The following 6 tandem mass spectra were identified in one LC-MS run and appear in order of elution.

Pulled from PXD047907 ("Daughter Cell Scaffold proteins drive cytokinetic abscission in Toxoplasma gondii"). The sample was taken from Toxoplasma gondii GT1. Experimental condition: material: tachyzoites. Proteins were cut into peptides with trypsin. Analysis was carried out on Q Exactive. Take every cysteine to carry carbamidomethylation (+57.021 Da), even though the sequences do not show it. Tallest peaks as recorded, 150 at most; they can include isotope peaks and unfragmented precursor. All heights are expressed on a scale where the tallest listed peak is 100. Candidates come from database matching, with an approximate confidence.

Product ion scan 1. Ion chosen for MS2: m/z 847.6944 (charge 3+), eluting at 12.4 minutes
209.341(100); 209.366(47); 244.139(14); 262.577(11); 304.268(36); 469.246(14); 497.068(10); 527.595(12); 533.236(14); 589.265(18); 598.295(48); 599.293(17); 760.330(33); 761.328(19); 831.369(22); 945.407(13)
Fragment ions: y6 at 589.27, y8 at 760.33, y9 at 831.37, y10 at 945.41, b2 at 244.14, b4 at 469.25, b5 at 598.30, b5 M+1 at 599.29, y8 M+1 at 761.33
Peptide: RSPQEPSGDGGGNDAGNNAGNGGNEGR
Confidence in the match: highly likely
Formula: C95H149N39O44
Intensity explained: 46%
Neutral mass: 2540.061 Da

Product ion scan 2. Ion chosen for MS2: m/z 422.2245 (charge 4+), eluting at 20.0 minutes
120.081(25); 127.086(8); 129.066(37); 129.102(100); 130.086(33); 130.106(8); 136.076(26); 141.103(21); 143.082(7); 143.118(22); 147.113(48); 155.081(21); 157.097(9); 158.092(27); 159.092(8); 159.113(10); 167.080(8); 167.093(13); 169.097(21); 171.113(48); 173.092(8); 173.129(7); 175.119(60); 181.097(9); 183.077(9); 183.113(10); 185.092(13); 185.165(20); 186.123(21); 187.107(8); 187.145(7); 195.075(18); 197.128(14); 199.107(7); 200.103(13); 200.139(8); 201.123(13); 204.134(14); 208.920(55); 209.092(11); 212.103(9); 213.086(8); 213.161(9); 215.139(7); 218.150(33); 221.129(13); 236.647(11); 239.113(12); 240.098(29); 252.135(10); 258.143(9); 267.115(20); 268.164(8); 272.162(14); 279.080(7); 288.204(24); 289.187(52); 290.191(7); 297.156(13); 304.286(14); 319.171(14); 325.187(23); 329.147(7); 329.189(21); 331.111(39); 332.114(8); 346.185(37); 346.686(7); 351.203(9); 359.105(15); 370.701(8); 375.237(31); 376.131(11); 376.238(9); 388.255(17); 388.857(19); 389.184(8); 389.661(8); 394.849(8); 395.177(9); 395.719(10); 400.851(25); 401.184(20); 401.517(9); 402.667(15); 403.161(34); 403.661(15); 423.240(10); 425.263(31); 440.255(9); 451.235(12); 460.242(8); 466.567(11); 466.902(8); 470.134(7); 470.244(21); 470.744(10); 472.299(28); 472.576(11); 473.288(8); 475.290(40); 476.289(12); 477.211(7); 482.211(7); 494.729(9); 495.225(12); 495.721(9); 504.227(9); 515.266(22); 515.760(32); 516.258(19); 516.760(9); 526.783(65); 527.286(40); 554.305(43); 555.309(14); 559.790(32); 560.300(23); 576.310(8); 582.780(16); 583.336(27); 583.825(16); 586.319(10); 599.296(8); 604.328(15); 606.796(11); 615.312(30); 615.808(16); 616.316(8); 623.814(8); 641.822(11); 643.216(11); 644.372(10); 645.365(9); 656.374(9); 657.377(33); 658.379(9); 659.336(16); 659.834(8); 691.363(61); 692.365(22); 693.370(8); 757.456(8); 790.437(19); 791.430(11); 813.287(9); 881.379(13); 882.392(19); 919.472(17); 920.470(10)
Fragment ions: y1 at 175.12, y2 at 288.20, y3 at 425.26, y4 at 554.31, y5 at 691.36, y5++ at 346.19, y6 at 790.44, y6++ at 395.72, y7 at 919.47, y7++ at 460.24, y9++ at 559.79, y10++ at 623.81, y11++ at 659.34, b2 at 171.11, b3 at 272.16, b5 at 440.26, y1-NH3 at 158.09, y7-H2O++ at 451.24, y8-H2O++ at 515.27, y8-NH3++ at 515.76, y10-NH3++ at 615.31, b4-H2O at 351.20, a2 at 143.12, int(PAQ) at 297.16, int(AQE) at 329.15, y5++ M+1 at 346.69, y8-NH3++ M+1 at 516.26, y8-NH3++ M+2 at 516.76, y4 M+1 at 555.31, y10-NH3++ M+1 at 615.81, y11++ M+1 at 659.83, y5 M+1 at 692.37, y5 M+2 at 693.37, y7 M+1 at 920.47
Peptide: VATPAQAQEVHEHIR
Confidence in the match: almost certain
Formula: C72H116N24O23
Intensity explained: 27%
Source protein: Triosephosphate isomerase (TGGT1_225930, A0A125YV67)
Species: Toxoplasma gondii
Neutral mass: 1684.869 Da

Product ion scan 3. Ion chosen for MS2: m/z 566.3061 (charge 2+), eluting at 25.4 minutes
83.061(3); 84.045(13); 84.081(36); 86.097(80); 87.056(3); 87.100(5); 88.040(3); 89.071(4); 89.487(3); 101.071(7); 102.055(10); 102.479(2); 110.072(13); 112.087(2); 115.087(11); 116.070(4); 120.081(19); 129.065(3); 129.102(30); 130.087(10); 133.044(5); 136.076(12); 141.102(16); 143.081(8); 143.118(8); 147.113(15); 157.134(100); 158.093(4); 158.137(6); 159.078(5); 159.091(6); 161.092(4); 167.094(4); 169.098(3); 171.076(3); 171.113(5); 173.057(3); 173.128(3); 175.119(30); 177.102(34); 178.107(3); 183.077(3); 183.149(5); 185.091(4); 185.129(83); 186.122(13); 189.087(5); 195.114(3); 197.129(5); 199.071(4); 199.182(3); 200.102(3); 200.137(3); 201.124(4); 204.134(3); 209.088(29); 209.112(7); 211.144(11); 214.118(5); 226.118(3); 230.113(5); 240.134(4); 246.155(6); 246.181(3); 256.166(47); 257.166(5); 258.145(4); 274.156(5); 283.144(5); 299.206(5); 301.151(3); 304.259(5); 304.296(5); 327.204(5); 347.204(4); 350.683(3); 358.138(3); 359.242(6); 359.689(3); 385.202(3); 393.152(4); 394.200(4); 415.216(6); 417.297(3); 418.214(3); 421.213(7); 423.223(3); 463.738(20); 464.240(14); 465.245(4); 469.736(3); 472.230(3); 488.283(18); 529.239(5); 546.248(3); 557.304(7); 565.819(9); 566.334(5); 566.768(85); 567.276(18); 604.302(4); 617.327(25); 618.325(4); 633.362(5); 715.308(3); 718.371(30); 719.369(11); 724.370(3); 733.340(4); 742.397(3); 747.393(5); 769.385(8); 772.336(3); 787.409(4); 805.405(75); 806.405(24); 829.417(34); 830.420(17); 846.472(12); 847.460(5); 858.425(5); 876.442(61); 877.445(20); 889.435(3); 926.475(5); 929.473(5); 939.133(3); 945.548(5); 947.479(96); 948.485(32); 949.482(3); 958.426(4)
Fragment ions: y1 at 175.12, y2 at 246.16, y3 at 359.24, y4 at 488.28, y5 at 617.33, y6 at 718.37, y6++ at 359.69, y7 at 805.41, y8 at 876.44, y9 at 947.48, b2 at 185.13, b3 at 256.17, b4 at 327.20, y1-NH3 at 158.09, y6-H2O++ at 350.68, y7-H2O++ at 394.20, y8-H2O at 858.43, y9-H2O at 929.47, a2 at 157.13, a4 at 299.21, p-H2O++ at 557.30, int(AA-CO) at 115.09, int(AA) at 143.08, int(AS) at 159.08, int(ST-CO) at 161.09, int(ST-H2O) at 171.08, int(ST) at 189.09, int(AAS) at 230.11, imm. E-H2O at 84.05, imm. L/I at 86.10, imm. E at 102.06, imm. R-NH3 at 112.09, imm. L/I M+1 at 87.10, a2 M+1 at 158.14, y5 M+1 at 618.33, y6 M+1 at 719.37, y7 M+1 at 806.41, y8 M+1 at 877.45, y9 M+1 at 948.49, y9 M+2 at 949.48
Peptide: ALAASTEELAR
Confidence in the match: almost certain
Formula: C47H82N14O18
Intensity explained: 54%
Source protein: Inositol-1-monophosphatase (TGGT1_222970, S7UK47)
Species: Toxoplasma gondii
Neutral mass: 1130.598 Da

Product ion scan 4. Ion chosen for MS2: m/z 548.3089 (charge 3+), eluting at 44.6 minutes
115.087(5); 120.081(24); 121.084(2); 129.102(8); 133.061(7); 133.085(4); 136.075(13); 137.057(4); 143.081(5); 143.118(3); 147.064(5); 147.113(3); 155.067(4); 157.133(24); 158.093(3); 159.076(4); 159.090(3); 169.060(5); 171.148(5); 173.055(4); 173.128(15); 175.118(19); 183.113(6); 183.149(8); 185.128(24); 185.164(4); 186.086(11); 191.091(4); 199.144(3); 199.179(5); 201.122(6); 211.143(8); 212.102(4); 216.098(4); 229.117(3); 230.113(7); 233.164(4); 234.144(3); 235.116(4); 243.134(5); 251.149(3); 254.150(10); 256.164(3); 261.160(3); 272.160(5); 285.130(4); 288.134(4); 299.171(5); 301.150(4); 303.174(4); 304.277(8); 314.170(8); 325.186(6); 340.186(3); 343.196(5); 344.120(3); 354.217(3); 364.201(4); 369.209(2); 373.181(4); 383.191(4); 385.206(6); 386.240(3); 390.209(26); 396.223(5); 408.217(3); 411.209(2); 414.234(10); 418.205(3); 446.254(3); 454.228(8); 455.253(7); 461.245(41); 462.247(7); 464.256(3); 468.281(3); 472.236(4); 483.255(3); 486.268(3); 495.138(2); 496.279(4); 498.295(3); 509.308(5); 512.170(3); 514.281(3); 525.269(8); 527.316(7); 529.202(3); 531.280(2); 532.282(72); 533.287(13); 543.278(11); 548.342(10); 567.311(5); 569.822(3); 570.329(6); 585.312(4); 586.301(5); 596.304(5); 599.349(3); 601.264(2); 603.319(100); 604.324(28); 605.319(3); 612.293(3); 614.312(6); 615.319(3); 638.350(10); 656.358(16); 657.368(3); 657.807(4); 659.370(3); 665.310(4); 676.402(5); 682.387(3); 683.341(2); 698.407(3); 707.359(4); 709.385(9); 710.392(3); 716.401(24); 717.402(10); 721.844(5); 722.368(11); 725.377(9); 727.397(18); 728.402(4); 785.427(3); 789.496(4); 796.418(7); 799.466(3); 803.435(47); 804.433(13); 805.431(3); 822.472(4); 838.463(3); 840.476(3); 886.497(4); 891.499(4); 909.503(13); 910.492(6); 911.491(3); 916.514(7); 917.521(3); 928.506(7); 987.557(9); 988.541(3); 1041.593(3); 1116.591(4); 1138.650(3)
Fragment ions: y1 at 175.12, y2 at 303.17, y3 at 390.21, y4 at 461.25, y5 at 532.28, y6 at 603.32, y7 at 716.40, y8 at 803.44, y9 at 916.51, y10 at 987.56, y11 at 1116.59, b2 at 185.13, b3 at 272.16, b4 at 343.20, b5 at 414.23, b6 at 527.32, b7 at 656.36, b8 at 727.40, b9 at 840.48, y1-NH3 at 158.09, y3-NH3 at 373.18, y6-H2O at 585.31, y8-H2O at 785.43, b3-H2O at 254.15, b4-H2O at 325.19, b5-H2O at 396.22, b6-H2O at 509.31, b7-H2O at 638.35, b8-H2O at 709.39, b9-H2O at 822.47, b10-H2O at 909.50, a2 at 157.13, a5 at 386.24, int(AA-CO) at 115.09, int(AA) at 143.08, int(AS) at 159.08, int(LS-CO) at 173.13, int(LS-H2O) at 183.11, int(LS) at 201.12, int(ASA-H2O) at 212.10, int(SQ) at 216.10, int(ASA) at 230.11, int(LE) at 243.13, int(AAL) at 256.16, int(ASAA) at 301.15, int(ALE) at 314.17, int(AALE) at 385.21, y4 M+1 at 462.25, y5 M+1 at 533.29, y6 M+1 at 604.32, b8-H2O M+1 at 710.39, y7 M+1 at 717.40, b8 M+1 at 728.40, y8 M+1 at 804.43, y8 M+2 at 805.43, y9 M+1 at 917.52
Peptide: LASAALEALSIAAASQR
Confidence in the match: almost certain
Formula: C70H123N21O24
Intensity explained: 62%
Source protein: Putative GCN1 (TGGT1_231480, S7WJ42)
Species: Toxoplasma gondii
Neutral mass: 1641.905 Da

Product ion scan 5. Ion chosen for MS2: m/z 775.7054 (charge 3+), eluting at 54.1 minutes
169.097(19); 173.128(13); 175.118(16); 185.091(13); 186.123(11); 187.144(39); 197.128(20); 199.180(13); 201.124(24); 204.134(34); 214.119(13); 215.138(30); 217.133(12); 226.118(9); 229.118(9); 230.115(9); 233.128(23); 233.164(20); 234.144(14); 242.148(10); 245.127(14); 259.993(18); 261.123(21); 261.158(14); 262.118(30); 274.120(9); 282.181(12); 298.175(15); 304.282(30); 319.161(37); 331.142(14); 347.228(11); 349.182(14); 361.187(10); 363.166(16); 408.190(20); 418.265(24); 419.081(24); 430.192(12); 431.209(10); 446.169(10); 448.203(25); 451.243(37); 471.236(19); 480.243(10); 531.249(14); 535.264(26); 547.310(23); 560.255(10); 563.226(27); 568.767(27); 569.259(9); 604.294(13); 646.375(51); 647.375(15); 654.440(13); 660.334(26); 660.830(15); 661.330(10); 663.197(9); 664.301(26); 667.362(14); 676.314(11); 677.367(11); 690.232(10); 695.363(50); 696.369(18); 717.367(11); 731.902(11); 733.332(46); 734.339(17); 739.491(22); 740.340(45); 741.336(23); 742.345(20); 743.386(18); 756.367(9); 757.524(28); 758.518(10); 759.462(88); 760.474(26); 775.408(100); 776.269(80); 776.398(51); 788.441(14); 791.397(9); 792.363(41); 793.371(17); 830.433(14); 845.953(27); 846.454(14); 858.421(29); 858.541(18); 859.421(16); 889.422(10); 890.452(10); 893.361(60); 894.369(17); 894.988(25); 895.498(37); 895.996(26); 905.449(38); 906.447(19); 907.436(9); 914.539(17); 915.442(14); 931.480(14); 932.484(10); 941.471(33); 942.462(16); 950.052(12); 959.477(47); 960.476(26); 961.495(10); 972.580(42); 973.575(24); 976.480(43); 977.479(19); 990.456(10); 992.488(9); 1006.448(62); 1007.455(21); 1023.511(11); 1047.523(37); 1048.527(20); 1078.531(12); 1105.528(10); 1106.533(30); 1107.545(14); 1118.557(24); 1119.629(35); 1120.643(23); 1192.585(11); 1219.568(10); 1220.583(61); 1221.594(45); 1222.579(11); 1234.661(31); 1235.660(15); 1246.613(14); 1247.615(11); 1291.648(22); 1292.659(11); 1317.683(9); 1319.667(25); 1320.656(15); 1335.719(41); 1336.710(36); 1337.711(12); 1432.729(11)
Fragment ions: y1 at 175.12, y3 at 349.18, y4 at 535.26, y5 at 664.30, y6 at 792.36, y7 at 905.45, y8 at 976.48, y9 at 1047.52, y10 at 1118.56, y12 at 1246.61, y23++ at 1106.53, b2 at 201.12, y2-NH3 at 245.13, b11-H2O at 990.46, a2 at 173.13, y6 M+1 at 793.37, y7 M+1 at 906.45, y8 M+1 at 977.48, y9 M+1 at 1048.53, y12 M+1 at 1247.62
Peptide: LSDGSSAAAFTAGAAAALQEWSSR
Confidence in the match: almost certain
Formula: C99H153N29O36
Intensity explained: 14%
Source protein: Rhodanese domain-containing protein (TGGT1_230400, S7WIM8)
Species: Toxoplasma gondii
Neutral mass: 2324.094 Da

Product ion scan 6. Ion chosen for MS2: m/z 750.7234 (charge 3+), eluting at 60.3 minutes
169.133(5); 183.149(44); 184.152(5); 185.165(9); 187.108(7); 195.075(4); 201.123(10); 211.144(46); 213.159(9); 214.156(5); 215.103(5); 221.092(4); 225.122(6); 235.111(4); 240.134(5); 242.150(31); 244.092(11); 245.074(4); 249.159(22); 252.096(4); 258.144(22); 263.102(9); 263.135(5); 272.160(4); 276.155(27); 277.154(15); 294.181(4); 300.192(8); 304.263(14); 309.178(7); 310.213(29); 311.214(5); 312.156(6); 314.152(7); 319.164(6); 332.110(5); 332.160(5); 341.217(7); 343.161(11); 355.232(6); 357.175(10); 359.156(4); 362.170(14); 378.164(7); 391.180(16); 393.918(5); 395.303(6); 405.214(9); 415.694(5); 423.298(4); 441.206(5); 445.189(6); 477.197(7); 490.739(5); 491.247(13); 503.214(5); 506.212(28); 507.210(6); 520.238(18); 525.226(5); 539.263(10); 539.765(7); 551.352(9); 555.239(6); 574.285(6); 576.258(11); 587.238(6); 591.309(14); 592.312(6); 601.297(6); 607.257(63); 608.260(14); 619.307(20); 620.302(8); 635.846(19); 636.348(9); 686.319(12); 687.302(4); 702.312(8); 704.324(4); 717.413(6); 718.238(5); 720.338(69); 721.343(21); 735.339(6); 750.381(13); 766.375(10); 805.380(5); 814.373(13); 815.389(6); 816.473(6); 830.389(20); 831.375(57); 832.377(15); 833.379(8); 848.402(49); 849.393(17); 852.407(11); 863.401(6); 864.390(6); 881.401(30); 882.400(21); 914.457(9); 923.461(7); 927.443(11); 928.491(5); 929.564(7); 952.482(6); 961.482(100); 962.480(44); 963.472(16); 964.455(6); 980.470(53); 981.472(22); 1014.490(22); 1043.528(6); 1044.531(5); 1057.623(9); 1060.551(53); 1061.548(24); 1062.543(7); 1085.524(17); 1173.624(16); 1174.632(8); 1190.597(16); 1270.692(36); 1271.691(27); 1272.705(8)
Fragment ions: y2 at 276.16, y3 at 391.18, y4 at 506.21, y5 at 607.26, y6 at 720.34, y7 at 848.40, y8 at 961.48, y9 at 1060.55, y10 at 1173.62, y11 at 1270.69, y11++ at 635.85, b2 at 277.15, b3 at 405.21, b4 at 520.24, b5 at 619.31, b6 at 766.38, b7 at 881.40, b8 at 980.47, b10 at 1190.60, y2-H2O at 258.14, y7-H2O at 830.39, y7-NH3 at 831.38, y7-H2O++ at 415.69, y9-NH3 at 1043.53, b4-NH3 at 503.21, b5-H2O at 601.30, b7-H2O at 863.40, a2 at 249.16, a5 at 591.31, a8 at 952.48, int(PL-CO) at 183.15, int(LV-CO) at 185.17, int(DV-CO) at 187.11, int(PL) at 211.14, int(LV) at 213.16, int(LQ-CO) at 214.16, int(DV) at 215.10, int(LQ) at 242.15, int(QD) at 244.09, int(DE) at 245.07, int(FD) at 263.10, int(VPL) at 310.21, int(DVP) at 312.16, int(TDD) at 332.11, int(VIQ) at 341.22, int(QDV) at 343.16, int(IQL) at 355.23, int(LQD) at 357.18, int(DVF) at 362.17, int(PLVI) at 423.30, int(LTDD) at 445.19, int(DVFD) at 477.20, int(PLVIQ) at 551.35, int(PL-CO) M+1 at 184.15, int(VPL) M+1 at 311.21, y4 M+1 at 507.21, a5 M+1 at 592.31, y5 M+1 at 608.26, y11++ M+1 at 636.35, y6 M+1 at 721.34, y7-NH3 M+1 at 832.38, y7-NH3 M+2 at 833.38, b7 M+1 at 882.40, y8 M+1 at 962.48, b8 M+1 at 981.47, y9-NH3 M+1 at 1044.53, y9 M+1 at 1061.55, y9 M+2 at 1062.54, y10 M+1 at 1174.63, y11 M+1 at 1271.69, y11 M+2 at 1272.71
Peptide: YLQDVFDVPLVIQLTDDEK
Confidence in the match: almost certain
Formula: C103H160N22O34
Intensity explained: 76%
Source protein: Tryptophan--tRNA ligase, cytoplasmic (TGGT1_288360, A0A125YPX8)
Species: Toxoplasma gondii
Neutral mass: 2249.148 Da